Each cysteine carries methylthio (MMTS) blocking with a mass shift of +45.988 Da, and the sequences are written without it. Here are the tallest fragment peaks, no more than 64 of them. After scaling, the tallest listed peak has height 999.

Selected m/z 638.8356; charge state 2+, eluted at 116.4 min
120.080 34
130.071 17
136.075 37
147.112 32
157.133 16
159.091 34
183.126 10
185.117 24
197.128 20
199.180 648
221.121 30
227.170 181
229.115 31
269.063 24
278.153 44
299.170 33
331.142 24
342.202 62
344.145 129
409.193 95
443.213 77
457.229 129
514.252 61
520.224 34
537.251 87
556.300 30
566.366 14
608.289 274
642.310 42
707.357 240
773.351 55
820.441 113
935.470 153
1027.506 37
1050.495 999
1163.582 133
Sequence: LIDDLVAQMMK 0.99
Modifications: none
Precursor error: -0.0 ppm
Intensity explained: 83%
Precursor neutral mass: 1275.657 Da
Residues the ladder does not order: none
Ions assigned: 147.112 is y1; 278.153 is y2; 409.193 is y3; 537.251 is y4; 608.289 is y5; 707.357 is y6; 820.441 is y7; 935.470 is y8; 1050.495 is y9; 1163.582 is y10; 342.202 is b3; 457.229 is b4; 520.224 is y4-NH3; 199.180 is a2; 299.170 is int(VAQ); 331.142 is int(AQM); 344.145 is int(IDD); 443.213 is int(DDLV)

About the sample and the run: Proteins were digested with trypsin. The mass spectrometer used for acquisition was LTQ Orbitrap Elite.